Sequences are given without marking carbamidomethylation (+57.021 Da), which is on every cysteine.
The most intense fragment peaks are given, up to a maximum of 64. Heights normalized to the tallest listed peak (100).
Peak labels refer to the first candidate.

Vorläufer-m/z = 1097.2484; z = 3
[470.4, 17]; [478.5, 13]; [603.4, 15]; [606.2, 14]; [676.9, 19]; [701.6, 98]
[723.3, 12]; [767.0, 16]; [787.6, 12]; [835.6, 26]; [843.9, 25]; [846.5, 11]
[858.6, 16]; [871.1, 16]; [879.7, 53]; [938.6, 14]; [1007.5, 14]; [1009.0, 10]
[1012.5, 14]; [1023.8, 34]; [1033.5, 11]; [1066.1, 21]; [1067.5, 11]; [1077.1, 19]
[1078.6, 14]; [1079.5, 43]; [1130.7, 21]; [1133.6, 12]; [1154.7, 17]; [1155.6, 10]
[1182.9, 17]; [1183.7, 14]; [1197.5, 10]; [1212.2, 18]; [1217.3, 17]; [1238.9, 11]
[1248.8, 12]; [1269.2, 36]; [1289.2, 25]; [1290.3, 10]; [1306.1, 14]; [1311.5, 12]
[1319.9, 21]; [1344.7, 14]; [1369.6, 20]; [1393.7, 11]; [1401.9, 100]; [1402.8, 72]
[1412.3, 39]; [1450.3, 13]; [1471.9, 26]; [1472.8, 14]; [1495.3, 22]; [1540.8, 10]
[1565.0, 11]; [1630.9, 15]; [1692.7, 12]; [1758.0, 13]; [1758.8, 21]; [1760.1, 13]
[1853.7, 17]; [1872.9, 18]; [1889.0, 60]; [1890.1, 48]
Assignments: y7 at 723.3; y10 +NVA at 1007.5; y11 +A at 1078.6; y14 +PPE at 1401.9; y14(2+) at 701.6; y15(2+) +M at 767.0; y21(2+) at 1023.8; y28(2+) at 1344.7; y29(2+) +V at 1393.7; y30(2+) +I at 1450.3; b5 at 603.4; b7 +SP at 787.6; b14 at 1471.9; b17(2+) +SAG at 843.9; b18 +A at 1758.0; b18(2+) at 879.7; b19 +M at 1889.0; b25(2+) at 1248.8; b27(2+) +AA at 1319.9; b15-H2O at 1540.8; y14 isotope at 1402.8; b14 isotope at 1472.8; b19 isotope at 1890.1
Assignment: YINIVSPTDVAANISAGAMPPEANVAAALPVPR (90%)
Mods: none
Formula: C146H237N39O45S
Mass error: +1.7 ppm
Backbone bonds with an ion: 14 of 32
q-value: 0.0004
Protein's organism: Trypanosoma brucei
Precursor neutral mass: 3288.723 Da
Residues whose order the peaks leave open: Y1-N3, S6-P7, T8-A12, N13-I14, S15-G17, P20-E22, N24-V25, A28-R33

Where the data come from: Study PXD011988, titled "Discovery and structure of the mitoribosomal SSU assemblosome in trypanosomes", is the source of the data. The analysed material came from Trypanosoma brucei brucei TREU927. Sample details: strain: TREU927; material: affinity-purified mitoribosomal small subunit assembly intermediate. Proteins were proteolysed with trypsin. Spectra from LTQ Orbitrap Elite. Fragments were measured at unit resolution, so match them within 0.5 m/z.